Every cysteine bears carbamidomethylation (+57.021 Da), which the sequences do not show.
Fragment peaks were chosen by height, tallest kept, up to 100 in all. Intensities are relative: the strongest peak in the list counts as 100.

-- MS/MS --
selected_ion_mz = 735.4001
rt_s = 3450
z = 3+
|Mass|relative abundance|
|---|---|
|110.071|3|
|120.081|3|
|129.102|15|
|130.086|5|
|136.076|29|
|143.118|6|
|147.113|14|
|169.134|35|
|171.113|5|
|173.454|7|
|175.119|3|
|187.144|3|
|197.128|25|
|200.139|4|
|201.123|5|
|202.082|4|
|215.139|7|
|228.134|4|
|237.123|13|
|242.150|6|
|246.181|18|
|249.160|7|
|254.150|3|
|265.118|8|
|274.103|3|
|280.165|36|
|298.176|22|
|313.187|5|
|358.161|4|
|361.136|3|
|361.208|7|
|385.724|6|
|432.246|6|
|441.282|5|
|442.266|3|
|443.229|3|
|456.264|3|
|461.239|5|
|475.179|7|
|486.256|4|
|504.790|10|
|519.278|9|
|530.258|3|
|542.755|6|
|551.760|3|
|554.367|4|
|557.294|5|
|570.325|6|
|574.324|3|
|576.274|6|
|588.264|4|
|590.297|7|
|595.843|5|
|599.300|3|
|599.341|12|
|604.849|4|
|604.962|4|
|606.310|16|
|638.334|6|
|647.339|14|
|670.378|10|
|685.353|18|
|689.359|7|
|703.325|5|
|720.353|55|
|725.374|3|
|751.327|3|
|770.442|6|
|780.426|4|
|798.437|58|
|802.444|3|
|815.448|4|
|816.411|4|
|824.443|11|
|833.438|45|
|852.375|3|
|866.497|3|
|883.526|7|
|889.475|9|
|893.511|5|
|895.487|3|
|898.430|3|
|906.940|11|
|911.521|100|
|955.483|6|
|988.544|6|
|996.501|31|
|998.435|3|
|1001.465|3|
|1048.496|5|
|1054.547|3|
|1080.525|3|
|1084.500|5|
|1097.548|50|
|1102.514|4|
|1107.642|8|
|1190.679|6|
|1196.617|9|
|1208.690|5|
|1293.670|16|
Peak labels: 147.113 y1 +K, 246.181 y2 +V, 361.208 y3 +D, 432.246 y4 +A, 519.278 y5 +S, 606.310 y6 +S, 720.353 y7 +N, 833.438 y8 +I, 996.501 y9 +Y, 1097.548 y10 +T, 1196.617 y11 +V, 1293.670 y12 +P, 647.339 y12++, 242.150 b3 +AGI, 313.187 b4 +A, 441.282 b5 +K, 570.325 b6 +E, 685.353 b7 +D, 798.437 b8 +I, 911.521 b9 +L, 456.264 b9++, 504.790 b10++ +P, 1107.642 b11 +V, 1208.690 b12 +T, 604.849 b12++, 129.102 y1-H2O, 130.086 y1-NH3, 703.325 y7-NH3, 816.411 y8-NH3, 1080.525 y10-NH3, 590.297 y11-NH3++, 638.334 y12-H2O++, 780.426 b8-H2O, 893.511 b9-H2O, 1190.679 b12-H2O, 595.843 b12-H2O++, 770.442 a8, 883.526 a9, 143.118 int. GI-CO, 169.134 int. PV-CO, 171.113 int. GI, 197.128 int. PV, 200.139 int. AK, 201.123 int. VT, 202.082 int. NS, 228.134 int. IN, 237.123 int. TY-CO, 265.118 int. TY, 274.103 int. SAD, 280.165 int. PVT-H2O, 298.176 int. PVT, 358.161 int. EDI, 361.136 int. SSAD, 442.266 int. IAKE, 461.239 int. PVTY, 486.256 int. KEDI, 574.324 int. PVTYI, 136.076 imm. Y
Interpretation: AGIAKEDILPVTYINSSADVK, probability 0.99
Mods: none
Formula: C98H162N24O33
Theoretical neutral mass: 2203.1736 Da
Explained intensity: 80%
Source protein: Quinolinate synthase (nadA, A0AA86AJV0)
Protein positions: 106-126
Protein's organism: Sulfurospirillum multivorans
Order not fixed by the main ion series: A1-I3

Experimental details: Species in the dataset: Sulfurospirillum multivorans and Sulfurospirillum cavolei NBRC 109482. Enzymatic digestion was performed using trypsin. The peptide ions were fragmented by HCD; the mass spectrometer was Orbitrap Fusion.